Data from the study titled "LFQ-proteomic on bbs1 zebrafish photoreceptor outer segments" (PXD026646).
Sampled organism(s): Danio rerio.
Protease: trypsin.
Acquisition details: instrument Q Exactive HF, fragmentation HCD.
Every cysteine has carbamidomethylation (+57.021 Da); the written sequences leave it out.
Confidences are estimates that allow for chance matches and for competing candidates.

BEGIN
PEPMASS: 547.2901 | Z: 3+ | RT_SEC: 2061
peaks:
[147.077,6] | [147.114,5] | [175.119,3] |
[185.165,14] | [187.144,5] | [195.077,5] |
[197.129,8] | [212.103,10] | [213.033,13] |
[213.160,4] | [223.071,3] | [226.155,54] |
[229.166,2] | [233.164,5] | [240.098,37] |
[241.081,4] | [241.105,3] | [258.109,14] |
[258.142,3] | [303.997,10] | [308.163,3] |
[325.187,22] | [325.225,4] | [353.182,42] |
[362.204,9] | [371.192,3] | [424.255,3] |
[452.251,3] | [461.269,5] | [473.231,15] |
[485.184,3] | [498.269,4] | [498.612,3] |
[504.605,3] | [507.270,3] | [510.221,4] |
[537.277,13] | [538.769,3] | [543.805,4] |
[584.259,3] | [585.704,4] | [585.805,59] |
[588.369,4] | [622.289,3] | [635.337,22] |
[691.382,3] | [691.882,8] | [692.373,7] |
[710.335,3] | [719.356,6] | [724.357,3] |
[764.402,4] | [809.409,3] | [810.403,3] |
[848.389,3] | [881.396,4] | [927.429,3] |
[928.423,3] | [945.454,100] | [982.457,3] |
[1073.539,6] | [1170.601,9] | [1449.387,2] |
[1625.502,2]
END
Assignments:
147.114,y1+
185.165,internal IV-CO
197.129,internal VP
213.160,internal IV
226.155,internal PK
240.098,b2-H2O+
241.081,b2-NH3+
258.109,b2+
258.142,y2-NH3+
325.225,internal VPK
353.182,b3-H2O+
362.204,y3+
371.192,b3+
452.251,b4-H2O+
461.269,y4+
473.231,y8++
485.184,internal PEEE
537.277,y9++
584.259,internal PEEEV
585.805,y10++
635.337,y11++
691.882,y12++
710.335,internal PKPEEE
719.356,y6+
928.423,y8-NH3+
945.454,y8+
1073.539,y9+
1170.601,y10+
What it could be:
- EQIVPKPEEEVSQK, 99%
Modifications: none; Chemical formula: C71H118N18O26; Calculated mass: 1638.8465 Da; Share of listed intensity explained: 73%; Cleavages seen: 9 of 13; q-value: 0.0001; Source protein: Large ribosomal subunit protein uL22 (rpl17, Q7T1K0); Position in protein: 154-167; Organism: Danio rerio; Residues whose order the peaks leave open: E1-Q2, P7-E8, S12-Q13